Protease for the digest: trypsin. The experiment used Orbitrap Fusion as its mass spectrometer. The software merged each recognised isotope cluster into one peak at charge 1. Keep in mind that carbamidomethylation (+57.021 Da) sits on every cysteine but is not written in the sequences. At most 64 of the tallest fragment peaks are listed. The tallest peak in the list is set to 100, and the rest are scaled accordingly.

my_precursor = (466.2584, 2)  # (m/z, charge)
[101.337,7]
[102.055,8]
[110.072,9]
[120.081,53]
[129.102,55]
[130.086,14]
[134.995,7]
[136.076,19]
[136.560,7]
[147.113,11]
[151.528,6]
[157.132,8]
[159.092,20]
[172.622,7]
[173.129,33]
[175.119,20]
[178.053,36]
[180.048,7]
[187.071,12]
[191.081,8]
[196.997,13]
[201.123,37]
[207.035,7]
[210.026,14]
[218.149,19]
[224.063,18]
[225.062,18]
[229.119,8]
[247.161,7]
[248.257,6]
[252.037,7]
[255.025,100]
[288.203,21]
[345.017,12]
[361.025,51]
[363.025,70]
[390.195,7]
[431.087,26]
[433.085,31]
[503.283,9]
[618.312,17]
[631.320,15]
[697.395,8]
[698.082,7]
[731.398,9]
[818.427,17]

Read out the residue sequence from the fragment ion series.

The precursor at m/z 466.2584, charge 2+, has a neutral mass of 930.502 Da.

With water plus a proton (19.018) as the starting point, the y ladder from the C-terminus reads:
y1 147.113: +128.095 = K
y2 218.149: +71.036 = A
y4 390.195: +172.046 = possibly D + G (order not shown)
y5 503.283: +113.088 = L/I
y6 618.312: +115.029 = D
y7 731.398: +113.086 = L/I
y8 818.427: +87.029 = S
From the end of the y ladder to the whole peptide (MH+): 113.08 = L/I

That gives LSLDL<gap 172.046>AK; these steps do not settle the rest. Mass does not tell L from I, so L stands for either.

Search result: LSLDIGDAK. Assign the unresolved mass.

172.046: GD, 172.048 by calculation
Peptide mass: 930.502 Da (calculated).

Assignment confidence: 99%
Ions assigned: 129.102 [y1-H2O] | 130.086 [y1-NH3] | 147.113 [y1] | 173.129 [a2] | 201.123 [b2] | 218.149 [y2] | 390.195 [y4] | 503.283 [y5] | 618.312 [y6] | 731.398 [y7] | 818.427 [y8]